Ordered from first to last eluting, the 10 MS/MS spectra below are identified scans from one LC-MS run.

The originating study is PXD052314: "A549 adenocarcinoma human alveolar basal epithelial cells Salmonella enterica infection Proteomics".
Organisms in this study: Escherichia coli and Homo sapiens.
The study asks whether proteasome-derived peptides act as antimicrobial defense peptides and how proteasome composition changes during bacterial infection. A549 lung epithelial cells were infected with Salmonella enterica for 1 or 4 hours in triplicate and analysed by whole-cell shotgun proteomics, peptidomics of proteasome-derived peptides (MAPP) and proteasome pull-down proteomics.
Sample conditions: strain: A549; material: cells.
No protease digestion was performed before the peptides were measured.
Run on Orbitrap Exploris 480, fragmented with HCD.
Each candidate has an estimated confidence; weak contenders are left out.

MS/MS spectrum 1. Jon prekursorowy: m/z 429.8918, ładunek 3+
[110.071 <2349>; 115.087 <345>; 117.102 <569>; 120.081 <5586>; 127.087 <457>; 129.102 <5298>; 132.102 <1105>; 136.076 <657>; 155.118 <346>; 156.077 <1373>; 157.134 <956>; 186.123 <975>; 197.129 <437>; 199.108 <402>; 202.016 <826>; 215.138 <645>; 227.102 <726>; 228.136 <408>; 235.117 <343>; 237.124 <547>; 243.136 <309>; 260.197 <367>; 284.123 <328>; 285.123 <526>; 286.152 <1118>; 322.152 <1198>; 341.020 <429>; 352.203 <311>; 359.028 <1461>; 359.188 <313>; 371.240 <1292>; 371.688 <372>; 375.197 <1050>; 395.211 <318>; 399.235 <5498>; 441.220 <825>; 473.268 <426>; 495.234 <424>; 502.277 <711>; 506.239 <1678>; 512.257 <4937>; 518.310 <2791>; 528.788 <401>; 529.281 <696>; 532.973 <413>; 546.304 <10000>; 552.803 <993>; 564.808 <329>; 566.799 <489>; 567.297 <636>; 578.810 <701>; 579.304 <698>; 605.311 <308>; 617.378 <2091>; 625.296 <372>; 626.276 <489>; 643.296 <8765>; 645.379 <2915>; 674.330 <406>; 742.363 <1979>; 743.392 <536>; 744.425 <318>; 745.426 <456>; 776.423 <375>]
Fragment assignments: y1+ = 156.077, y2+ = 285.123, y3+ = 441.220, y4+ = 512.257, y5+ = 643.296, y5++ = 322.152, y6+ = 742.363, y6++ = 371.688, b2+ = 286.152, b3+ = 399.235, b4+ = 546.304, b5+ = 645.379, b8++ = 502.277, b9++ = 566.799, y4-NH3+ = 495.234, y5-H2O+ = 625.296, y5-NH3+ = 626.276, b4-NH3+ = 529.281, a3+ = 371.240, a4+ = 518.310, a5+ = 617.378, internal-EL-CO = 215.138, internal-EL = 243.136, internal-MAR = 359.188, Imm-H = 110.071, Imm-F = 120.081, b9++ isotope = 567.297
Rank 1: RELFVMAREH (99%)
From protein: 26S proteasome regulatory subunit 8 (PSMC5, P62195)
Residues: 232-241
Observed mass: 1286.654 Da

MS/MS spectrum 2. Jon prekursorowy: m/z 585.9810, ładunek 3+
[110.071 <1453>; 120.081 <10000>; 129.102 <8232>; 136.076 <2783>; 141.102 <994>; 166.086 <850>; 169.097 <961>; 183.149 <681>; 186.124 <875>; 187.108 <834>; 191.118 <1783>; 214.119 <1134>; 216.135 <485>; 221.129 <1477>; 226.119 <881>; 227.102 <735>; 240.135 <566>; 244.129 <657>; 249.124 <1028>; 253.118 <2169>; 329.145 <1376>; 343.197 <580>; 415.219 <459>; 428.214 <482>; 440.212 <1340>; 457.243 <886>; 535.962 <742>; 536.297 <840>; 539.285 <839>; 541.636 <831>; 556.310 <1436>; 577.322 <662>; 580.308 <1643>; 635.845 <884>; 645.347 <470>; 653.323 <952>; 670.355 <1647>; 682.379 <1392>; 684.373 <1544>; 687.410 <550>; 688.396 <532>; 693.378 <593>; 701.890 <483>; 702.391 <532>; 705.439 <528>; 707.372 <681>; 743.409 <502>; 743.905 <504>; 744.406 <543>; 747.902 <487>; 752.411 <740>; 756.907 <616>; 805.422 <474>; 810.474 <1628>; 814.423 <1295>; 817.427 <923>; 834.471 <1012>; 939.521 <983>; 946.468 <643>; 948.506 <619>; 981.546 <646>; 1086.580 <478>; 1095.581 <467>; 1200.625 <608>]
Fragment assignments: y2+ = 253.118, y6+ = 682.379, y7+ = 810.474, y8+ = 939.521, y9+ = 1086.580, y10+ = 1200.625, y12++ = 707.372, y13++ = 756.907, y14++ = 814.423, b2+ = 244.129, b3+ = 343.197, b4+ = 457.243, b5+ = 556.310, b6+ = 670.355, b7+ = 817.427, b8+ = 946.468, b11++ = 645.347, b12++ = 701.890, b13++ = 752.411, y13-H2O++ = 747.902, y14-H2O++ = 805.422, b2-H2O+ = 226.119, b2-NH3+ = 227.102, b4-NH3+ = 440.212, b5-NH3+ = 539.285, b6-NH3+ = 653.323, b12-NH3++ = 693.378, b13-H2O++ = 743.409, b13-NH3++ = 743.905, a2+ = 216.135, precursor-NH3+++ = 580.308, internal-VN-CO = 186.124, internal-VN = 214.119, internal-TF-CO = 221.129, internal-TF = 249.124, internal-DVN = 329.145, internal-DVNV = 428.214, Imm-F = 120.081, b12++ isotope = 702.391, b13-NH3++ isotope = 744.406
Rank 1: KDVNVNFEKSKLTFS (99%)
From protein: Prostaglandin E synthase 3 (PTGES3, Q15185)
Residues: 25-39
Observed mass: 1754.921 Da

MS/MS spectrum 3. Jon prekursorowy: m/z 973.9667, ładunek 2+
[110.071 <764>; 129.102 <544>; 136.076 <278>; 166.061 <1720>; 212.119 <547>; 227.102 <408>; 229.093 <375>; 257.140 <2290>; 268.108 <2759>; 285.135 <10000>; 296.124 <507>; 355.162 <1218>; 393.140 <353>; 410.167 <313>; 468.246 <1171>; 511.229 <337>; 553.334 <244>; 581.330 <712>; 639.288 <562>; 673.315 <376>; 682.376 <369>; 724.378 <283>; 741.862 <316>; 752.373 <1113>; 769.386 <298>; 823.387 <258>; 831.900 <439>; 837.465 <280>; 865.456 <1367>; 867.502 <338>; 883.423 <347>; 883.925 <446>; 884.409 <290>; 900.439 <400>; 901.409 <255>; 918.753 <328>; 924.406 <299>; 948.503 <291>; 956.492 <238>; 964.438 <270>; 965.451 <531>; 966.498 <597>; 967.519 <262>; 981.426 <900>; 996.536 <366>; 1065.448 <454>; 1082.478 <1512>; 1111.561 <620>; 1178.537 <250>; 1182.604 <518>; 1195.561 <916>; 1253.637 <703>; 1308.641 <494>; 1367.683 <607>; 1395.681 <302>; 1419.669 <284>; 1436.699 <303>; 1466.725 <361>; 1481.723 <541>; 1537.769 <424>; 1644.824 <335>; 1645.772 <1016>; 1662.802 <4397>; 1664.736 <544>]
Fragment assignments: y2+ = 296.124, y3+ = 410.167, y8+ = 924.406, y9+ = 981.426, y10+ = 1082.478, y11+ = 1195.561, y12+ = 1308.641, y13+ = 1436.699, y15+ = 1662.802, y15++ = 831.900, y16++ = 900.439, b2+ = 285.135, b4+ = 511.229, b5+ = 639.288, b6+ = 752.373, b7+ = 865.456, b8+ = 966.498, b12+ = 1395.681, b13+ = 1466.725, b14+ = 1537.769, b14++ = 769.386, b16++ = 883.423, y3-NH3+ = 393.140, y10-NH3+ = 1065.448, y11-NH3+ = 1178.537, y13-NH3+ = 1419.669, y15-NH3+ = 1645.772, y15-NH3++ = 823.387, b8-H2O+ = 948.503, a2+ = 257.140, a6+ = 724.378, a7+ = 837.465, precursor-NH3++ = 965.451, internal-PE = 227.102, internal-NN = 229.093, internal-PEQ = 355.162, internal-PEQL = 468.246, internal-PEQLI = 581.330, internal-PEQLIT = 682.376, Imm-H = 110.071, Imm-Y = 136.076, b16++ isotope = 883.925
Rank 1: FHPEQLITGKEDAANNY (99%)
Observed mass: 1945.919 Da

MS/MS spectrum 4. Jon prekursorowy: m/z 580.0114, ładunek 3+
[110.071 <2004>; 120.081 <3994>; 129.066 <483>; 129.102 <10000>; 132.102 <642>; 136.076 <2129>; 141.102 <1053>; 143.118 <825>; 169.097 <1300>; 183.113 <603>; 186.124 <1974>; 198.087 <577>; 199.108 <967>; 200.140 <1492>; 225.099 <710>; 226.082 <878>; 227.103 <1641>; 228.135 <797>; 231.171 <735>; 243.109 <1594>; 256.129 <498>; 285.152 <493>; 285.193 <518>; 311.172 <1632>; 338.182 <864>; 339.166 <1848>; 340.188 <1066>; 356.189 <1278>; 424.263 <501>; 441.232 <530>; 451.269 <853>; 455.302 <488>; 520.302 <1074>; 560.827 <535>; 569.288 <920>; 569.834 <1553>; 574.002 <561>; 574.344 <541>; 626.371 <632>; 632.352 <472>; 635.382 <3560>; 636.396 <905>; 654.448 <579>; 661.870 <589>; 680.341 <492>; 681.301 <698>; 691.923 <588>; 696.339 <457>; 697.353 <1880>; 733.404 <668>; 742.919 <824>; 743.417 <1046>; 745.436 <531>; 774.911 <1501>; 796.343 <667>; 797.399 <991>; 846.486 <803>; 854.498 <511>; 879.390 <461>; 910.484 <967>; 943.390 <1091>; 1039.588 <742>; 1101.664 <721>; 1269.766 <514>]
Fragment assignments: y1+ = 132.102, y2+ = 231.171, y12+ = 1101.664, y14++ = 635.382, y15++ = 691.923, b2+ = 243.109, b3+ = 356.189, b14++ = 661.870, y14-H2O++ = 626.371, b2-H2O+ = 225.099, b2-NH3+ = 226.082, b3-H2O+ = 338.182, b3-NH3+ = 339.166, b4-H2O+ = 451.269, b16-H2O++ = 745.436, internal-AVG = 228.135, internal-PAS = 256.129, internal-VGK = 285.193
Rank 1: QNIIPASTGAAKAVGKVI (90%)
From protein: Glyceraldehyde-3-phosphate dehydrogenase (GAPDH, P04406)
Residues: 204-221
Observed mass: 1737.012 Da

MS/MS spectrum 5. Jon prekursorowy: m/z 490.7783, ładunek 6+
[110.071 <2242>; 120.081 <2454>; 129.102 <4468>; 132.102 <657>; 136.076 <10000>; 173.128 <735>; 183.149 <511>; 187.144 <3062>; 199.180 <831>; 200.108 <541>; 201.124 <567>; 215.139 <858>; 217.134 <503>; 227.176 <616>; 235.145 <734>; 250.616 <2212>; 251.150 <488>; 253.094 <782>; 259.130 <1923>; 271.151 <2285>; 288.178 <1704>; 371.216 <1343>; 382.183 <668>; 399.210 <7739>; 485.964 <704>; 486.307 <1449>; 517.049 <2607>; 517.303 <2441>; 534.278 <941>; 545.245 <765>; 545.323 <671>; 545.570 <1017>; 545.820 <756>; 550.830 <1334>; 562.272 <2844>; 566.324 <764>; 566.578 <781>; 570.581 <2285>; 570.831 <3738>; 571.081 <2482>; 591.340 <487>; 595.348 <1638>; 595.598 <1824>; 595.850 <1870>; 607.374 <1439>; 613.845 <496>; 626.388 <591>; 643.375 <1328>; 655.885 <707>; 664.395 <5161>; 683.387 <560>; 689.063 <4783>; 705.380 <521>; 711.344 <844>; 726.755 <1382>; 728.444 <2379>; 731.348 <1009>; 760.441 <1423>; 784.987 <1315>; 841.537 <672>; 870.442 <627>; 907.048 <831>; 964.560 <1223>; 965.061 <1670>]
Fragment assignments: y8++ = 486.307, y9++ = 550.830, y10++ = 607.374, y11++ = 664.395, y12++ = 728.444, y12+++ = 485.964, y13++ = 784.987, y15++ = 907.048, y16++ = 964.560, y16+++ = 643.375, y17+++ = 689.063, y18+++ = 726.755, y19+++ = 760.441, b2+ = 271.151, b3+ = 399.210, b3++ = 200.108, b4+ = 562.272, y11-NH3++ = 655.885, b3-NH3+ = 382.183, b4-NH3+ = 545.245, a3+ = 371.216, a4+ = 534.278, internal-VT-CO = 173.128, internal-TL-CO = 187.144, internal-IL-CO = 199.180, internal-VT = 201.124, internal-TL = 215.139, internal-IL = 227.176, internal-LH = 251.150, internal-HD = 253.094, Imm-H = 110.071, Imm-Y = 136.076, y16++ isotope = 965.061
Rank 1: RNQYVTLHDMILKNIEKIKRPRSS (99%)
From protein: Proteasome activator complex subunit 3 (PSME3, P61289)
Residues: 225-248
Observed mass: 2938.626 Da

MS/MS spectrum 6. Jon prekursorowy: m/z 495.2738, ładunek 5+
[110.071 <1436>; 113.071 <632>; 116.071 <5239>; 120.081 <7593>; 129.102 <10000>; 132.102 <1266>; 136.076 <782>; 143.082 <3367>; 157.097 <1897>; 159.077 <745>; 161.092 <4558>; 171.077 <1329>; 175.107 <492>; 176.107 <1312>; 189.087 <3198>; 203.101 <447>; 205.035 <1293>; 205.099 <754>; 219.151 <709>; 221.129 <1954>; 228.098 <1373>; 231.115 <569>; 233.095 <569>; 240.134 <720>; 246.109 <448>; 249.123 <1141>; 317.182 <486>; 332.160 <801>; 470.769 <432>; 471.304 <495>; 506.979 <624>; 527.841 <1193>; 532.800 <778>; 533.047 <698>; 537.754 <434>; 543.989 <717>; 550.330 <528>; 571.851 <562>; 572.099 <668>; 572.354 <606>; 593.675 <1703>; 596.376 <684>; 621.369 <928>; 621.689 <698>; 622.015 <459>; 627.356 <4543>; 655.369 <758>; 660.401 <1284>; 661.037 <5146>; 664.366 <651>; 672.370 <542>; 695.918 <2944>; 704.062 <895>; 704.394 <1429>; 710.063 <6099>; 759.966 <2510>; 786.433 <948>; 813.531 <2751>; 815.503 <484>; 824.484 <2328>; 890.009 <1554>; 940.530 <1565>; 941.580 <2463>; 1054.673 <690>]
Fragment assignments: y1+ = 132.102, y8+ = 813.531, y10+ = 1054.673, y10++ = 527.841, y11++ = 596.376, y13++ = 660.401, y14++ = 695.918, y15++ = 759.966, y15+++ = 506.979, y16++ = 824.484, y17++ = 890.009, y17+++ = 593.675, y18++ = 940.530, y18+++ = 627.356, y19+++ = 661.037, y20+++ = 710.063, b2+ = 189.087, b3+ = 246.109, b2-H2O+ = 171.077, b3-H2O+ = 228.098, a2+ = 161.092, internal-GV-CO = 129.102, internal-GV = 157.097, internal-TG = 159.077, internal-TT-CO = 175.107, internal-TT = 203.101, internal-TM-CO = 205.099, internal-FT-CO = 221.129, internal-FT-H2O = 231.115, internal-TM = 233.095, internal-FT = 249.123, Imm-H = 110.071, Imm-F = 120.081
Rank 1: STGVFTTMEKAGAHLQGGAKRVII (99%)
From protein: Glyceraldehyde-3-phosphate dehydrogenase (GAPDH, P04406)
Residues: 98-121
Observed mass: 2471.333 Da

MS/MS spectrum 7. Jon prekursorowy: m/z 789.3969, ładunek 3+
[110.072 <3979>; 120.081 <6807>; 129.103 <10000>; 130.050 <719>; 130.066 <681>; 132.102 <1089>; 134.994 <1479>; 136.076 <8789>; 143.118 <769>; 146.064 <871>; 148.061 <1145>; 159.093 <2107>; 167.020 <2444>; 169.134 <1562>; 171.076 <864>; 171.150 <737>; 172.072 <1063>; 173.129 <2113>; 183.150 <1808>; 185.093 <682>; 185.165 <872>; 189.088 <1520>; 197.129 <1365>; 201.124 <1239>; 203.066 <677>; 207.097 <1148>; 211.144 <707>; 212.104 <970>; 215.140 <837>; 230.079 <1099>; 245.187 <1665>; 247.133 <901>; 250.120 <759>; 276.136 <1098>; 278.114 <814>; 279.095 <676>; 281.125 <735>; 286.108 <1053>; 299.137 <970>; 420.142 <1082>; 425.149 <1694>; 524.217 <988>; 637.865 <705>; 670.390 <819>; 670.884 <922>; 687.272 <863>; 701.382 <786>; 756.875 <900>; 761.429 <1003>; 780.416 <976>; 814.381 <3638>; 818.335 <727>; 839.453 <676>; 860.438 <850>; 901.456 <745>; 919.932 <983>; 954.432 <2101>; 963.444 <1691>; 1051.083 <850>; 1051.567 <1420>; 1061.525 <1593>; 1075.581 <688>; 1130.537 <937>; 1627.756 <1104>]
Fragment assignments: y1+ = 132.102, y2+ = 245.187, b13++ = 756.875, b14+ = 1627.756, b14++ = 814.381, b16++ = 919.932, b17++ = 963.444, b17-H2O++ = 954.432, internal-PNS-H2O = 281.125, internal-PNS = 299.137, Imm-H = 110.072, Imm-Y = 136.076, Imm-W = 159.093
Rank 1: YSALGSHREEPWVDPNSPVLL (90%)
Observed mass: 2365.169 Da

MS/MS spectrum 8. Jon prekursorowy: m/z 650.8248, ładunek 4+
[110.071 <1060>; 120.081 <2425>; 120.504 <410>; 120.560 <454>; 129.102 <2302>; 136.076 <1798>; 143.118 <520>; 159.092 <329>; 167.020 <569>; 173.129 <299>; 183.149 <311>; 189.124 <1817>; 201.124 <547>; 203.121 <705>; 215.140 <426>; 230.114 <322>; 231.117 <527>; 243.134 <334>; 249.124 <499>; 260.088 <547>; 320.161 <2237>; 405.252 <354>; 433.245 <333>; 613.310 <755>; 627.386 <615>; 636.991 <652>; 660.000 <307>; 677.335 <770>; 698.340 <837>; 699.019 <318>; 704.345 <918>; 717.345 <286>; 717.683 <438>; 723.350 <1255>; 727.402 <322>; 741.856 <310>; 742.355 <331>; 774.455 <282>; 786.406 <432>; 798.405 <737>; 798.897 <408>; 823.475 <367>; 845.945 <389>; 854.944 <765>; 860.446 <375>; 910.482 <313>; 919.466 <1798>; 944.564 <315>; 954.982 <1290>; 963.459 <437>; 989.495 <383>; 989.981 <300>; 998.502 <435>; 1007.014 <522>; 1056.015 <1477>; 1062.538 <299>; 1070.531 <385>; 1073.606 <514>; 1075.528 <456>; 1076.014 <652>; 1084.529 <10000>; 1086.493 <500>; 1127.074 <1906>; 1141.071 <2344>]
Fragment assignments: y2+ = 189.124, y3+ = 320.161, y4+ = 433.245, y18++ = 989.495, y18+++ = 660.000, b2+ = 243.134, b11++ = 677.335, b12++ = 741.856, b13++ = 798.405, b14++ = 854.944, b15++ = 919.466, b15+++ = 613.310, b16++ = 954.982, b16+++ = 636.991, b17++ = 998.502, b18++ = 1056.015, b18+++ = 704.345, b19++ = 1084.529, b19+++ = 723.350, b20++ = 1141.071, b14-H2O++ = 845.945, b17-NH3++ = 989.981, b19-H2O++ = 1075.528, b19-NH3++ = 1076.014, a2+ = 215.140, internal-MV-CO = 203.121, internal-MV = 231.117, internal-SDG = 260.088, Imm-H = 110.071, Imm-F = 120.081, b12++ isotope = 742.355
Rank 1: IENHEGVRRFDEILEASDGIMVA (99%)
From protein: Pyruvate kinase PKM (PKM, P14618)
Residues: 271-293
Observed mass: 2599.270 Da

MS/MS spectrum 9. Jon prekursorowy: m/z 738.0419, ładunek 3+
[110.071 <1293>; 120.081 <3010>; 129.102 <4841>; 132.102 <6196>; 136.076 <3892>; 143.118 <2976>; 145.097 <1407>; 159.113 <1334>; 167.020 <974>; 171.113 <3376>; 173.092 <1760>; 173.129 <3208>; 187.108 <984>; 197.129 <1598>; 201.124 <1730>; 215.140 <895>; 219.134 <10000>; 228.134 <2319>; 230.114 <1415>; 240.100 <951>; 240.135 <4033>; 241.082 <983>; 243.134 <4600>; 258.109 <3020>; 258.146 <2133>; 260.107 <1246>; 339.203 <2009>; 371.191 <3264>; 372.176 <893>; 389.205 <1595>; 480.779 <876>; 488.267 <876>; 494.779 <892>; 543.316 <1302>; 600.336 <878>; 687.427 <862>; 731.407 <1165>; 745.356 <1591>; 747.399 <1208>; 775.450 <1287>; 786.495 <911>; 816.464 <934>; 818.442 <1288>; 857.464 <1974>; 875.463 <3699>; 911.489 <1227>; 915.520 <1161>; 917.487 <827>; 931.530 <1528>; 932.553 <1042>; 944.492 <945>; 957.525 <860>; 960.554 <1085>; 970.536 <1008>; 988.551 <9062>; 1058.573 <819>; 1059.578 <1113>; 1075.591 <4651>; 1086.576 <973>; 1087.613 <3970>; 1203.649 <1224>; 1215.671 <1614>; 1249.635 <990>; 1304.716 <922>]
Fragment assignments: y1+ = 132.102, y2+ = 219.134, y7+ = 775.450, y9+ = 931.530, y10+ = 988.551, y10++ = 494.779, y11+ = 1075.591, y12+ = 1203.649, b2+ = 171.113, b3+ = 258.146, b7+ = 745.356, y2-H2O+ = 201.124, y11-NH3+ = 1058.573, b3-H2O+ = 240.135, b4-H2O+ = 339.203, a2+ = 143.118, internal-SV-CO = 159.113, internal-SV = 187.108, internal-TQ = 230.114, internal-QE-H2O = 240.100, internal-QE = 258.109, internal-MQ = 260.107, Imm-F = 120.081, Imm-Y = 136.076
Rank 1: VASVMQEYTQSGGVRPFGVSL (99%)
From protein: Proteasome subunit alpha type-2 (PSMA2, P25787)
Residues: 114-134
Observed mass: 2211.104 Da

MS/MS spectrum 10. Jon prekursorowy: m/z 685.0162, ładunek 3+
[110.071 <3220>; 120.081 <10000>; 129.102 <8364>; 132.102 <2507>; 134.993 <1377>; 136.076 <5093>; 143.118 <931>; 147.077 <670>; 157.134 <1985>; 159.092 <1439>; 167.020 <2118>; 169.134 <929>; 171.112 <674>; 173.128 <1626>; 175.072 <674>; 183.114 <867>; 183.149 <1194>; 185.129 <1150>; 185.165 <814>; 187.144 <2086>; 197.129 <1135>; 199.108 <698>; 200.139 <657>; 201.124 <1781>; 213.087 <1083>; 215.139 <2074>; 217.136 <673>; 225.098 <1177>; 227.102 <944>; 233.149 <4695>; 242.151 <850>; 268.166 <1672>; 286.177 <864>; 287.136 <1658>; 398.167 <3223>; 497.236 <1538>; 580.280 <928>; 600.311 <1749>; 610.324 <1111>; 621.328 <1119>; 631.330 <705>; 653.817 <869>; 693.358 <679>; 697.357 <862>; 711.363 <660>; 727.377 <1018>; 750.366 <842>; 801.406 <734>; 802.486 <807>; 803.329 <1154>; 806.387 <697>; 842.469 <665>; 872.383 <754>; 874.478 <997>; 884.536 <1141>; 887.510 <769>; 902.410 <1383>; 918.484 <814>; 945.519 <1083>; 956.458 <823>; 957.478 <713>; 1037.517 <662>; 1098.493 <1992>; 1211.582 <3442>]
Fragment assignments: y1+ = 132.102, y2+ = 233.149, y8+ = 842.469, b2+ = 175.072, b8+ = 806.387, b10+ = 1098.493, b11+ = 1211.582, y2-H2O+ = 215.139, a2+ = 147.077, internal-PDGQ = 398.167, internal-PDGQV = 497.236, internal-PDGQVI = 610.324, Imm-Y = 136.076
Rank 1: SSSSLEKSYELPDGQVITI (90%)
Observed mass: 2052.027 Da